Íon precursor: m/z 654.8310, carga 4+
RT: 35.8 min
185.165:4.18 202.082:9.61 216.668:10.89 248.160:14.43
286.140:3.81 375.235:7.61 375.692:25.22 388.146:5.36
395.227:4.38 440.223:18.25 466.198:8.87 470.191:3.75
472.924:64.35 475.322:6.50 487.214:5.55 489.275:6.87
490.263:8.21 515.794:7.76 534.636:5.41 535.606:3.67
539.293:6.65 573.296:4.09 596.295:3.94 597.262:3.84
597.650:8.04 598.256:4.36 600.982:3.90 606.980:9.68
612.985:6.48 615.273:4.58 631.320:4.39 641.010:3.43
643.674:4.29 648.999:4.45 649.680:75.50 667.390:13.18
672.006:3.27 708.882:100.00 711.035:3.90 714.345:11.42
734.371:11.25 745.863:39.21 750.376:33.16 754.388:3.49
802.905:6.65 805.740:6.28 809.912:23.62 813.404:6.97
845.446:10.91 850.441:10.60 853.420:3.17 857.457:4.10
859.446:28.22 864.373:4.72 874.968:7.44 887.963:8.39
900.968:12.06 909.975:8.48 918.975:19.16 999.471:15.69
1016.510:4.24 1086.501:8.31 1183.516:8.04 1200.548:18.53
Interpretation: NSGEVVQQKDDPRADVKPYDVTR, 0.90
Modifications: none
Elemental formula: C110H178N34O40
Calculated mass: 2615.2940 Da
Explained intensity: 46%
Backbone bonds with an ion: 10 of 22
Taxon: Mus musculus
Observed mass: 2615.295 Da
Ions assigned:
ion	m/z
b_2	202.082
int(GEV)	286.140
y_3	375.235
y_6++	375.692
b_4	388.146
int(DPRA)	440.223
b_5-NH3	470.191
y_12+++	472.924
b_5	487.214
y_8++	489.275
y_4	490.263
int(PRADV)	539.293
y_10-H2O++	573.296
int(PRADVK)	667.390
y_12++	708.882
b_7	714.345
y_6	750.376
y_21+++	805.740
y_15++	887.963
b_11-NH3	1183.516
b_11	1200.548

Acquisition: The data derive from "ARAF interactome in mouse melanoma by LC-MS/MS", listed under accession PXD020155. Sample organism: Mus musculus. Experimental condition: strain: NRAS-mutated mouse melanoma cells; material: cultured melanoma cells; medium: HAM F-12 with 10% fetal bovine serum; extract: anti-ARAF immunoprecipitation, on-bead tryptic digest. Digest: trypsin. Which instrument and fragmentation? Q Exactive HF-X and HCD.